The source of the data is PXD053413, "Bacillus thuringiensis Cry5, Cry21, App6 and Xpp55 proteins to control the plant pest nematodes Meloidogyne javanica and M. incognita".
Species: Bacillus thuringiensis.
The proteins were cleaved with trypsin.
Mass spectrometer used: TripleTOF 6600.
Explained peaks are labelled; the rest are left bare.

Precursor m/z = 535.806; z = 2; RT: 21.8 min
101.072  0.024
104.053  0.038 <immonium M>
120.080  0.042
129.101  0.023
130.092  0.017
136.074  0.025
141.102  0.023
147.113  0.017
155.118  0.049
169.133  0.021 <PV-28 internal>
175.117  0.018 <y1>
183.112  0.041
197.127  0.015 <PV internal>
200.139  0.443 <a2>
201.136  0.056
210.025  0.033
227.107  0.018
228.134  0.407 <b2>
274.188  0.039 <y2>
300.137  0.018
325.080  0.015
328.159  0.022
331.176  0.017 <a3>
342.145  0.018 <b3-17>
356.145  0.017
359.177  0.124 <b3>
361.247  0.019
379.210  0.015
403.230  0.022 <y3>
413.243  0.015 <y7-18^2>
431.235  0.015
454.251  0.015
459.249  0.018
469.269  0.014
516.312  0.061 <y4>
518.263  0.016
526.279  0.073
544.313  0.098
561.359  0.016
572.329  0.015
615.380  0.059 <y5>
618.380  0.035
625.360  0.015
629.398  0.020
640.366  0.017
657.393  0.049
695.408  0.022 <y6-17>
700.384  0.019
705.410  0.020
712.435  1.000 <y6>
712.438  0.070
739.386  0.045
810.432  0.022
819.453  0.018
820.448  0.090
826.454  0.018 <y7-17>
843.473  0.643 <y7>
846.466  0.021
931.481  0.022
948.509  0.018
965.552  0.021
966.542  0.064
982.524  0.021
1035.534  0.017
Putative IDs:
1. NIMPVLEVR (very strong, 99%)
Modifications: none | Molecular formula: C47H83N13O13S | Theoretical neutral mass: 1069.5954 Da | Intensity explained: 69% | Backbone bonds with an ion: 7 of 8 | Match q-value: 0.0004 | Precursor neutral mass: 1069.597 Da | Stretches of unproven order: N1-I2